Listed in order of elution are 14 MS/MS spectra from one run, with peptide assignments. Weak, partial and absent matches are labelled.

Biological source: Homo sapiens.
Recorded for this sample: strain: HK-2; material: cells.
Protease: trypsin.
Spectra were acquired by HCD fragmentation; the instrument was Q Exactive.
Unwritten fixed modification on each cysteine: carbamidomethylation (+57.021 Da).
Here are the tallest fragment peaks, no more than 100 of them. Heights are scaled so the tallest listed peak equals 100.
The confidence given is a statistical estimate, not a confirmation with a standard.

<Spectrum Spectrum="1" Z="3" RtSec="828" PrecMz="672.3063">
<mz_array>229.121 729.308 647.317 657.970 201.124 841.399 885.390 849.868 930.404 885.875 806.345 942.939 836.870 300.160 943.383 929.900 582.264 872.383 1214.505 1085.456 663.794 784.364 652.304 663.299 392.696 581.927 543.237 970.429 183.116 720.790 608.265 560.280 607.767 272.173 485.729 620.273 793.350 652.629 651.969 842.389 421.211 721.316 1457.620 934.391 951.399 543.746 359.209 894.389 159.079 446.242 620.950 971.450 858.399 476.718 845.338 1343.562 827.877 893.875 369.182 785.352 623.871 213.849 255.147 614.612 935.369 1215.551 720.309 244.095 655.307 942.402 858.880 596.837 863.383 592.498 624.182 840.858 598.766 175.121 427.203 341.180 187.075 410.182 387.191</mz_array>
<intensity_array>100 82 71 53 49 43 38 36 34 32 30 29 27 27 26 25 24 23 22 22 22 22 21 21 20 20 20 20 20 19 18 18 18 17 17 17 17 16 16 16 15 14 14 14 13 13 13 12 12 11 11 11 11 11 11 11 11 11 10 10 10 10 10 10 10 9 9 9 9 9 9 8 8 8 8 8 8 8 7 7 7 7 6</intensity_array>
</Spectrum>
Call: IDASK(+43.01)NEEDEGHSNSSPR
Match confidence: 0.80
Also possible: (+43.01)-IDASKNEEDEGHSNSSPR - 0.05
The peaks do not settle the modification site.
Fragment matches for the first candidate:
159.08	internal-AS
175.12	y1
201.12	a2
229.12	b2
244.10	internal-NE
255.15	y2-NH3
272.17	y2
300.16	b3
359.21	y3
369.18	b4-H2O
387.19	b4
392.70	y7++
421.21	y8++
446.24	y4
476.72	y9-H2O++
485.73	y9++
543.24	y10++
560.28	y5
598.77	y11-H2O++
607.77	y11++
608.27	y11++ M+1
647.32	y6
655.31	b6-NH3
720.31	y13-H2O++
720.79	y13-NH3++
729.31	y13++
784.36	y7
806.35	y14-NH3++
841.40	y8
849.87	y15-NH3++
885.39	y16-NH3++
893.88	y16++
930.40	b8
942.40	y17-H2O++
951.40	y17++
970.43	y9
1085.46	y10
1214.51	y11
1343.56	y12
1457.62	y13

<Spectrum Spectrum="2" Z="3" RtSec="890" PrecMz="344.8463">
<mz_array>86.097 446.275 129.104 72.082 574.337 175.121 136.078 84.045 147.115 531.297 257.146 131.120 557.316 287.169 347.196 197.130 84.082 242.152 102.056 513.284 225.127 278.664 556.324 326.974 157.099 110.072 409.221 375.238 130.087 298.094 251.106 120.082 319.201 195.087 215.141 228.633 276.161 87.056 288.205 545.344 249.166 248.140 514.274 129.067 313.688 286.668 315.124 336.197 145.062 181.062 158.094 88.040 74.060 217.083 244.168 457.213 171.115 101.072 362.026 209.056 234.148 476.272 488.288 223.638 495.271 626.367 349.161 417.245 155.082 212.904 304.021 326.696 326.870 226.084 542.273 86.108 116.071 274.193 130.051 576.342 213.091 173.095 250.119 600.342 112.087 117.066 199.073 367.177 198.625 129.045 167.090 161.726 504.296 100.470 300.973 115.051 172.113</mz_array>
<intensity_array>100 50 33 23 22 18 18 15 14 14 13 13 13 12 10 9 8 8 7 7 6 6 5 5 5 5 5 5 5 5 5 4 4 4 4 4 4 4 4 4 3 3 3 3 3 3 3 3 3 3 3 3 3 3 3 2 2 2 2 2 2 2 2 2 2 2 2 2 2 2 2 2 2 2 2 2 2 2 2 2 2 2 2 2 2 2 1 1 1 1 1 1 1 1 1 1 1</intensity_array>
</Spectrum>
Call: ENYLGHTAK
Match confidence: 0.65
Also possible: another sequence or form - 0.35
Fragment matches:
74.06	y1++
84.05	imm. E-H2O
84.08	imm. K-NH3
86.10	imm. L/I
87.06	imm. N
102.06	a1
110.07	imm. H
129.10	y1-H2O
130.09	y1-NH3
136.08	imm. Y
147.12	y1
226.08	b2-H2O
228.63	y4++
248.14	y5-H2O++
257.15	y5++
313.69	y6++
319.20	y3
367.18	internal-GHTA
409.22	internal-LGHT
495.27	y5-H2O
513.28	y5
626.37	y6

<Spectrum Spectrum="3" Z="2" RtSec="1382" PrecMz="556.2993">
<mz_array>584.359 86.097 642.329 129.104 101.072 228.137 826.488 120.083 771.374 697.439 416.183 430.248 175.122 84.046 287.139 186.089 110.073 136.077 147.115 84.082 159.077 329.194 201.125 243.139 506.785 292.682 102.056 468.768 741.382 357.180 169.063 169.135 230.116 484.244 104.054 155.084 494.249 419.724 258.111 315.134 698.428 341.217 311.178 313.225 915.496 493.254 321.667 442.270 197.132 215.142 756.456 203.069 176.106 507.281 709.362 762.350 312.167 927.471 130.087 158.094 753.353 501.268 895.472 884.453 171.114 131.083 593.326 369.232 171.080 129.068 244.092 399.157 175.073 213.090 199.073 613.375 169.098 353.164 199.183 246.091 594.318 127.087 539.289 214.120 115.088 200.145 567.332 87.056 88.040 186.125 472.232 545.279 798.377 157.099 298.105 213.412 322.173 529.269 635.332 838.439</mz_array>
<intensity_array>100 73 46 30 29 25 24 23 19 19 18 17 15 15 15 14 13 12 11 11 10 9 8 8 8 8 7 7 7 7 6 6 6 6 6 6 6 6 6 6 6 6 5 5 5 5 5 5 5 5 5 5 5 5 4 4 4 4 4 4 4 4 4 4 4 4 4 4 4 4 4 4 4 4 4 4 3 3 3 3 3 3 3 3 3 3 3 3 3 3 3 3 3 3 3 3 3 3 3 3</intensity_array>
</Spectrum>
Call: GGLIEPDTPGR
Match confidence: 0.99
Also possible: none found
Fragment matches:
84.05	imm. E-H2O
86.10	imm. L/I
87.06	a2
88.04	imm. D
102.06	imm. E
158.09	y1-NH3
175.12	y1
200.15	a3
228.14	b3
312.17	y3-NH3
313.23	a4
321.67	y6++
329.19	y3
341.22	b4
430.25	y4
545.28	y5
567.33	b6
642.33	y6
753.35	y7-H2O
771.37	y7
884.45	y8

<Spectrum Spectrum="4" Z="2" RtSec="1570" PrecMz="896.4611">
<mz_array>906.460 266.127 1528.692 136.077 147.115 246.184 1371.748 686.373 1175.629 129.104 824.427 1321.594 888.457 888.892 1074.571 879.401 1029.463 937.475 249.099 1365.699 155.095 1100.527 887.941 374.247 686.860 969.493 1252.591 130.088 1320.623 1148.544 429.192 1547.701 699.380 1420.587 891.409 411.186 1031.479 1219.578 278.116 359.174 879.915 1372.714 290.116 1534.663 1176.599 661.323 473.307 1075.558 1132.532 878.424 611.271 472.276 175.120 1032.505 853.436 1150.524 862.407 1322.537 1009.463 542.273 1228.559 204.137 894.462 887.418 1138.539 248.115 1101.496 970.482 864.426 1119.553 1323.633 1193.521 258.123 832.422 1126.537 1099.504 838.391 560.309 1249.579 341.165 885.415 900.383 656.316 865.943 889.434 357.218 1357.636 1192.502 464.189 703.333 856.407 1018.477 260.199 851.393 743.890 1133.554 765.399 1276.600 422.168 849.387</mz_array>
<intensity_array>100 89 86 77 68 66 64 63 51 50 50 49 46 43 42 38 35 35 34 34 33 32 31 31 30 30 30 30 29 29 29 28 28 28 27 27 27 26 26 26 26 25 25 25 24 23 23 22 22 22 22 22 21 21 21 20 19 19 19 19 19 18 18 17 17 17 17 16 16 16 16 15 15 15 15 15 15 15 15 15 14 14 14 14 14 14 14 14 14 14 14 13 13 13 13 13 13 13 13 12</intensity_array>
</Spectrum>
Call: AWTLTANQPSSQATTSK
Match confidence: 0.65
Also possible: another sequence or form - 0.35
Fragment matches:
129.10	y1-H2O
130.09	y1-NH3
147.12	y1
258.12	b2
341.17	b3-H2O
359.17	b3
887.94	precursor-NH3++
888.46	y9-H2O
889.43	y9-NH3
906.46	y9
1148.54	y11
1219.58	y12
1320.62	y13

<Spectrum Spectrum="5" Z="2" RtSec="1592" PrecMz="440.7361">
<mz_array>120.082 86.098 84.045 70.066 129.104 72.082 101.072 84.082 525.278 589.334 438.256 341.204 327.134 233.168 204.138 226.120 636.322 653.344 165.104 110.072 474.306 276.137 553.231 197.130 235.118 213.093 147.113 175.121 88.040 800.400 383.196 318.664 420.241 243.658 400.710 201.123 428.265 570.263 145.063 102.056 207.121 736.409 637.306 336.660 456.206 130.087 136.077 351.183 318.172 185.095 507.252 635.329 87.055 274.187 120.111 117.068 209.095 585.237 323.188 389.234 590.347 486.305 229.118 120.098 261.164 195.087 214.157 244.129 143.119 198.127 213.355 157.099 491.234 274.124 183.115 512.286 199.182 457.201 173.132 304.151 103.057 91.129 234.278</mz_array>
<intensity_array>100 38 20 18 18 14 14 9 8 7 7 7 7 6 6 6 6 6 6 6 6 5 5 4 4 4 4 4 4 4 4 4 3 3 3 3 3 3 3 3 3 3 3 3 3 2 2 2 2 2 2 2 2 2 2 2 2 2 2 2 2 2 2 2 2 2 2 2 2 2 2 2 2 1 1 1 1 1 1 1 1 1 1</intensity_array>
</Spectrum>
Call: GSFDSIVR
Match confidence: 0.45
Also possible: another sequence or form - 0.55
Fragment matches:
72.08	imm. V
86.10	imm. L/I
88.04	imm. D
117.07	a2
120.08	imm. F
145.06	b2
175.12	y1
274.12	b3-H2O
274.19	y2
474.31	y4
589.33	y5
736.41	y6

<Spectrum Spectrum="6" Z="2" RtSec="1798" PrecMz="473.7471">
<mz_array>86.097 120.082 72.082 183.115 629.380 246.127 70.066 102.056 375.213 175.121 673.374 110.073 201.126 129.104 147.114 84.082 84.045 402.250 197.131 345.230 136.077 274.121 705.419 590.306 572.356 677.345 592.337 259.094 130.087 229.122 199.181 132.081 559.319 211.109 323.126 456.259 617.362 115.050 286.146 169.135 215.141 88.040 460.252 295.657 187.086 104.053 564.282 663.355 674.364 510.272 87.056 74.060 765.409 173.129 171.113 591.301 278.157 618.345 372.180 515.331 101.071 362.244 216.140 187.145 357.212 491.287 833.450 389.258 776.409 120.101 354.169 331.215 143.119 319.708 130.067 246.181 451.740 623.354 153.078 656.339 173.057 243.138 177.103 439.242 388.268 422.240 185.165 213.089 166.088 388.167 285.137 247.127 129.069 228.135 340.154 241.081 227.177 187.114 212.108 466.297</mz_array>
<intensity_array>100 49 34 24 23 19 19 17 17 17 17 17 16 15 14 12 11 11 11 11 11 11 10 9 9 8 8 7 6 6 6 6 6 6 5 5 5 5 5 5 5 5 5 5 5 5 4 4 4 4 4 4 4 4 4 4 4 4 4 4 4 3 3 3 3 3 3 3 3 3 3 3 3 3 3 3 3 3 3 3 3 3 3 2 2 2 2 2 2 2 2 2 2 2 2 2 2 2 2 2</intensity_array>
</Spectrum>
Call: SWNVDGLR
Match confidence: 0.60
Also possible: another sequence or form - 0.40
Fragment matches:
72.08	imm. V
86.10	imm. L/I
87.06	imm. N
88.04	imm. D
175.12	y1
246.13	a2
274.12	b2
345.23	y3
388.17	b3
460.25	y4
559.32	y5
656.34	y6-NH3
673.37	y6

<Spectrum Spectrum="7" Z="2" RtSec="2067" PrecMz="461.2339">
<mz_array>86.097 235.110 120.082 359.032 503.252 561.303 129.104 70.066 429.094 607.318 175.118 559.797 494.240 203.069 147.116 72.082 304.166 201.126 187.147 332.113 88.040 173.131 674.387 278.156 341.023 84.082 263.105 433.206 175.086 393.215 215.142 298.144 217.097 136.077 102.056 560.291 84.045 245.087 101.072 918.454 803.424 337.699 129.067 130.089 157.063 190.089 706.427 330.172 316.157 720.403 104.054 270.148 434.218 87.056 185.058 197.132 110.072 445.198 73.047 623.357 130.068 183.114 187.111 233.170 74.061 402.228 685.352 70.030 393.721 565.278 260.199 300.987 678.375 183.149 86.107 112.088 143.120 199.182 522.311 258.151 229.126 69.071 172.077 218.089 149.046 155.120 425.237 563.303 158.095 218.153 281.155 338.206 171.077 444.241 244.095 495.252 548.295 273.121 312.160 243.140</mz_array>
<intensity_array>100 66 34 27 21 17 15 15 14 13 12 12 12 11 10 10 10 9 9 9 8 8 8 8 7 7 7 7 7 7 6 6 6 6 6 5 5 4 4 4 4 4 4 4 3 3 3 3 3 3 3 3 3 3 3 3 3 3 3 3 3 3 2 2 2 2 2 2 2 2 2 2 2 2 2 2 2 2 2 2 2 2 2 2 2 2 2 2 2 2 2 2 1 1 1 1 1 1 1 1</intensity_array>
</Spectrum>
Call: SCLKEER
Match confidence: 0.75
Also possible: another sequence or form - 0.25
Fragment matches:
84.05	imm. E-H2O
84.08	imm. K-NH3
86.10	imm. L/I
102.06	imm. E
112.09	imm. R-NH3
158.10	y1-NH3
175.12	y1
281.16	y4++
304.17	y2
337.70	y5++
433.21	y3
561.30	y4
674.39	y5

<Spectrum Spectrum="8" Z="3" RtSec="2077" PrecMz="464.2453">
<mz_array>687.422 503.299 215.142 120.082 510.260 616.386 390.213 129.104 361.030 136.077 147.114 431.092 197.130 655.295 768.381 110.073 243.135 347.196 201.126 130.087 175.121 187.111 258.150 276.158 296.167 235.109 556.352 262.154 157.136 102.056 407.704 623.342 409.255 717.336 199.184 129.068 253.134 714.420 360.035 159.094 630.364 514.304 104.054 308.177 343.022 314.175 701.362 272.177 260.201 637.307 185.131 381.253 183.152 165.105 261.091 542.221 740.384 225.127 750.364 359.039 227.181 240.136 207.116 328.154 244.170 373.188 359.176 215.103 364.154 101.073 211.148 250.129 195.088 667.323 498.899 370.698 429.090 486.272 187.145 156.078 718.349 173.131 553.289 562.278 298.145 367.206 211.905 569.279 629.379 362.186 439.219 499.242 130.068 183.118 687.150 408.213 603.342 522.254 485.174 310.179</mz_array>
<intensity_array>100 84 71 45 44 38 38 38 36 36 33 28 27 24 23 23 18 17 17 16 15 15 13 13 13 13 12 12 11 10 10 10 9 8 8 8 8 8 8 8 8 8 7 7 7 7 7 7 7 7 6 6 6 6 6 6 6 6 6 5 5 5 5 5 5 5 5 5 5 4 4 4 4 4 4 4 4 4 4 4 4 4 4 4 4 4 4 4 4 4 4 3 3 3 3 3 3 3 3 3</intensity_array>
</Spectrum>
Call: IGHMTDLIYAEK
Match confidence: 0.99
Also possible: none found
Fragment matches:
102.06	imm. E
104.05	imm. M
110.07	imm. H
129.10	y1-H2O
130.07	y2-NH3++
130.09	y1-NH3
136.08	imm. Y
147.11	y1
258.15	y2-H2O
276.16	y2
308.18	b3
328.15	b6++
347.20	y3
364.15	internal-YAE
439.22	b4
510.26	y4
522.25	b5-H2O
623.34	y5
655.30	b6
740.38	a7
750.36	b7-H2O
768.38	b7

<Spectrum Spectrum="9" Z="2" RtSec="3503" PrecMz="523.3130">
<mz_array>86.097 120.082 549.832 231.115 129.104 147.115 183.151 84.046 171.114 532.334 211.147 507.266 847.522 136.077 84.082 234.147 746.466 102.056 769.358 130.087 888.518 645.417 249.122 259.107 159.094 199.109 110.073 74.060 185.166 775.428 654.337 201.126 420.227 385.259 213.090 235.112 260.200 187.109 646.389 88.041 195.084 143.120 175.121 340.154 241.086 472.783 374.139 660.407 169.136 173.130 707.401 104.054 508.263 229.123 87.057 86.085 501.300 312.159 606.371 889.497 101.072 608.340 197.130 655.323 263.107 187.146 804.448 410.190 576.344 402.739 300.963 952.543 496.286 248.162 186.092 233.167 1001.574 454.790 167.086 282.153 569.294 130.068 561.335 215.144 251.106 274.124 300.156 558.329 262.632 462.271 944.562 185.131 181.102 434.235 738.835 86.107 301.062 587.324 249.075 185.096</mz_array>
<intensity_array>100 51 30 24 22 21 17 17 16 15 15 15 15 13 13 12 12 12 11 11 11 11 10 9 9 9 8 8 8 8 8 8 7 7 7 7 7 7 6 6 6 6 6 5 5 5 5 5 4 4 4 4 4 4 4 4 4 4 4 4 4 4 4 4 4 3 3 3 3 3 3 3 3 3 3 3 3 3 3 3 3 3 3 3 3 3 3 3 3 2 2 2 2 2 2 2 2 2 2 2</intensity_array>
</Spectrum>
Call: TPTTIFPIR
Match confidence: 0.90
Also possible: none found
Fragment matches:
74.06	a1
86.10	imm. L/I
120.08	imm. F
171.11	a2
175.12	y1
181.10	b2-H2O
199.11	b2
300.16	b3
385.26	y3
472.78	y8++
496.29	b5-H2O
532.33	y4
645.42	y5
746.47	y6
847.52	y7
944.56	y8

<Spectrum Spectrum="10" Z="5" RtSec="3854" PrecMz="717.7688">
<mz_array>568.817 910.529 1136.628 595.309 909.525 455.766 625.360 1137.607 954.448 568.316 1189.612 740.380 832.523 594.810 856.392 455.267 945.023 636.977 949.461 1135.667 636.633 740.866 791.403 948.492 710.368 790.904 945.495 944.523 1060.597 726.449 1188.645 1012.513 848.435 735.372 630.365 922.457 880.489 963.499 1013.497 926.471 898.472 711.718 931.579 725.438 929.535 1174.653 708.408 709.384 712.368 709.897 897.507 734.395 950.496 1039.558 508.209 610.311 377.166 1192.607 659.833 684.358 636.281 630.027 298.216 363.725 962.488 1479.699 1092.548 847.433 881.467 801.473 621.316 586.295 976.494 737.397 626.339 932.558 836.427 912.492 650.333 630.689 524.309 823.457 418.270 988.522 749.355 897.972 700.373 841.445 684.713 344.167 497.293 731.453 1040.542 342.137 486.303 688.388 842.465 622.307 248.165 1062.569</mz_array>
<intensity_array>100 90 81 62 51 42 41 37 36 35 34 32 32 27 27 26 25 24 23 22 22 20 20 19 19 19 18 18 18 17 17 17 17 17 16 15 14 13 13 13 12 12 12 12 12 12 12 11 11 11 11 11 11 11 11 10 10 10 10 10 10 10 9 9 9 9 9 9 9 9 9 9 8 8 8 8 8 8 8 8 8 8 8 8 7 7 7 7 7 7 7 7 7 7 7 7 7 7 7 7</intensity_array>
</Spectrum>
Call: IVQTYHVNMAGTNPYTTITPQEIN(+0.98)GKWDHVR
Match confidence: 0.30
Also possible: another sequence or form - 0.70
Fragment matches:
712.37	y5
740.38	y12++
790.90	y13++
791.40	y13++ M+1
823.46	b7-H2O
836.43	b15-H2O++
841.45	b7
847.43	y14++
897.97	y15++
898.47	y15++ M+1
948.49	y16++
1012.51	y8

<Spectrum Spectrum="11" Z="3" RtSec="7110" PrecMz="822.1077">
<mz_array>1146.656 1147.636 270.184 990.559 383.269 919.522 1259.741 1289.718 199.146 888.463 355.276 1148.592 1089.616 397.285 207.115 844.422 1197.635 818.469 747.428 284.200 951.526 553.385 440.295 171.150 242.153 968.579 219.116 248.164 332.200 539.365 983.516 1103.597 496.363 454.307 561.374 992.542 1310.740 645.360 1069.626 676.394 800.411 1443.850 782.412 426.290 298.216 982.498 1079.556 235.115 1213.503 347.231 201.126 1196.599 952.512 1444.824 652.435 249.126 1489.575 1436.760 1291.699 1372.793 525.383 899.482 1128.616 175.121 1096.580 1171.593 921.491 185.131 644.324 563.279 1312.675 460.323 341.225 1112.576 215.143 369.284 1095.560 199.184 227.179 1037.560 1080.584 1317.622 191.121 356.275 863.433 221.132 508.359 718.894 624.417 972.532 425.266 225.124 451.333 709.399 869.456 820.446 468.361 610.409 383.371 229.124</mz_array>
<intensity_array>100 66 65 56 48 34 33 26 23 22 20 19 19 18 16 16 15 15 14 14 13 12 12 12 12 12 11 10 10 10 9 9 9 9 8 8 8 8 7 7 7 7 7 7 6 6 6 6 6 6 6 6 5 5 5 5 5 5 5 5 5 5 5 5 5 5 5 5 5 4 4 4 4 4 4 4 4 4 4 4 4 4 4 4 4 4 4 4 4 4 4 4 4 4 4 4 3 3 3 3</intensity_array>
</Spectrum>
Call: LQASVLDDWFPLQGGQGQVHLR
Match confidence: 0.65
Also possible: another sequence or form - 0.35
Fragment matches:
175.12	y1
225.12	b2-NH3
242.15	b2
425.27	y3
645.36	y12++
709.40	y6
718.89	y13++
820.45	y7-NH3
869.46	y15++
951.53	y9
983.52	y17++
1079.56	y10
1289.72	y12
1436.76	y13

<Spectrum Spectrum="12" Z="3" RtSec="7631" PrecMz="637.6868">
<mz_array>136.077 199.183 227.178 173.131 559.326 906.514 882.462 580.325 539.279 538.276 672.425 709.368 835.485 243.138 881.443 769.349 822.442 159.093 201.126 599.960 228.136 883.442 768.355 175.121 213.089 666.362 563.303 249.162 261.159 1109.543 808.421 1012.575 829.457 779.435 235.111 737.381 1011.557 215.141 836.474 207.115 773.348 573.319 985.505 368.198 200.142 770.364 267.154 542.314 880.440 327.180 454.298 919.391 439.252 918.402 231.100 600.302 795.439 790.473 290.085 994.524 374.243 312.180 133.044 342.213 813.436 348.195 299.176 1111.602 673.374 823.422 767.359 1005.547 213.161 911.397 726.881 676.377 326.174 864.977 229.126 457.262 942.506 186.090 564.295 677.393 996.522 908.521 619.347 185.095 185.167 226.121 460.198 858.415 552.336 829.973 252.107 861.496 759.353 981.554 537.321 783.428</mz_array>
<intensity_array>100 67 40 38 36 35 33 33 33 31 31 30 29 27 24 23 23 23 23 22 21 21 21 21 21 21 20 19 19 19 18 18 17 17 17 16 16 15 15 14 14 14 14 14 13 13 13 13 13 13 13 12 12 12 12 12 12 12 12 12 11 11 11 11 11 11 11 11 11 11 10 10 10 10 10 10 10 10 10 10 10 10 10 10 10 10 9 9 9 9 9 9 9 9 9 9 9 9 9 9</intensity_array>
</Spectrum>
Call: LLETIDQLYLEYAK(+43.01)R
Match confidence: 0.90
Also possible: none found
Fragment matches:
136.08	imm. Y
175.12	y1
199.18	a2
227.18	b2
439.25	b4-H2O
457.26	b4
552.34	b5-H2O
563.30	y4-NH3
580.33	y4
709.37	y5
795.44	b7-H2O
813.44	b7
822.44	y6
908.52	b8-H2O
985.51	y7

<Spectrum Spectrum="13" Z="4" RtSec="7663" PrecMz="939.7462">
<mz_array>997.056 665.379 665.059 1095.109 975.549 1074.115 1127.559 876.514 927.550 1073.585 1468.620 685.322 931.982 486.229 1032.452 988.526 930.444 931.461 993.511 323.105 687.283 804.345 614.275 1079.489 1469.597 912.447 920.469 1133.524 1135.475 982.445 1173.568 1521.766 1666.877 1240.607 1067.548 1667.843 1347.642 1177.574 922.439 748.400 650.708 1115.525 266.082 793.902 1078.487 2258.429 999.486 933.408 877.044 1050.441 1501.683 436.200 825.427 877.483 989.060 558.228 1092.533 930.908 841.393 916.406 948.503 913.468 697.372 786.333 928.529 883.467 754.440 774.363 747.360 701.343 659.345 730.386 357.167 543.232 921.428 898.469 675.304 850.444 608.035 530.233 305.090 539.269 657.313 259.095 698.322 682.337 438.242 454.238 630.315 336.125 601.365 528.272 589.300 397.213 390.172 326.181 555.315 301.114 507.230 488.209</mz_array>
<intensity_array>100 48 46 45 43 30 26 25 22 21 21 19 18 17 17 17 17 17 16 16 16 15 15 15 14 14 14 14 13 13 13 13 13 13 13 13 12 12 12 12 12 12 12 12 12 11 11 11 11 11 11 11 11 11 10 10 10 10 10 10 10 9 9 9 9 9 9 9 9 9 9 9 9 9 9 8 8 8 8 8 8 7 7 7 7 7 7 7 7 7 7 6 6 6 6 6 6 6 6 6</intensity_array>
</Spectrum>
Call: EEGPYEVEVTYDGVPVPGSPFPLEAVAPTKPSK(+43.01)VK
Match confidence: 0.30
Also possible: EEGPYEVEVTYDGVPVPGSPFPLEAVAPTKPSKVK(+43.01) - 0.05; another sequence or form - 0.65
The peaks do not settle the modification site.
Fragment matches for the first candidate:
259.10	b2
558.23	b5-H2O
601.37	y5
754.44	y14++
786.33	b7-H2O
804.35	b7
876.51	y16++
927.55	y8
997.06	y19++
1032.45	b9
1095.11	y21++
1468.62	b13

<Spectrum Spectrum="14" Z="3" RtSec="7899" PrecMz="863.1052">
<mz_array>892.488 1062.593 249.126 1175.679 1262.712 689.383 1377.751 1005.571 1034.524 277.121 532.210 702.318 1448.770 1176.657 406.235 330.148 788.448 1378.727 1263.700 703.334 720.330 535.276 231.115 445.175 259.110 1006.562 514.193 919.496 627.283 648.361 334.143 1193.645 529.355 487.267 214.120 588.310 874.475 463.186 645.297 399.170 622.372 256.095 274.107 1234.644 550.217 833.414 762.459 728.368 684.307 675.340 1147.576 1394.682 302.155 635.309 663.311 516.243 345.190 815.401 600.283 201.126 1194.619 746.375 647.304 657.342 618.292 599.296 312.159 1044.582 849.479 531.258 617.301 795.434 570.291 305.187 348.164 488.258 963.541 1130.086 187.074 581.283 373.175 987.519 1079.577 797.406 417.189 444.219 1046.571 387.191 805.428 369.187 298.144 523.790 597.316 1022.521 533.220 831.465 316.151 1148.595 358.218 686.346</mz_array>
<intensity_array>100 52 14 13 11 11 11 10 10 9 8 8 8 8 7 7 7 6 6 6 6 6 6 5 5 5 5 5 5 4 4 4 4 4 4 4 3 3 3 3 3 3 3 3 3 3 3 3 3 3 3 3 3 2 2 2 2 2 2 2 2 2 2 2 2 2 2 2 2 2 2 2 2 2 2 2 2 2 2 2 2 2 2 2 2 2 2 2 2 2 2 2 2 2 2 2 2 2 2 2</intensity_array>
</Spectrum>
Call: AIVHLDLSNTECSLDMVCGALLR
Match confidence: 0.90
Also possible: none found
Fragment matches:
345.19	y6++
523.79	b10-H2O++
529.36	y5
588.31	b11-H2O++
597.32	b11++
689.38	y6
762.46	b7
788.45	y7
831.47	b8-H2O
849.48	b8
919.50	y8
963.54	b9
1034.52	y9
1046.57	b10-H2O
1147.58	y10
1193.65	b11
1234.64	y11
1394.68	y12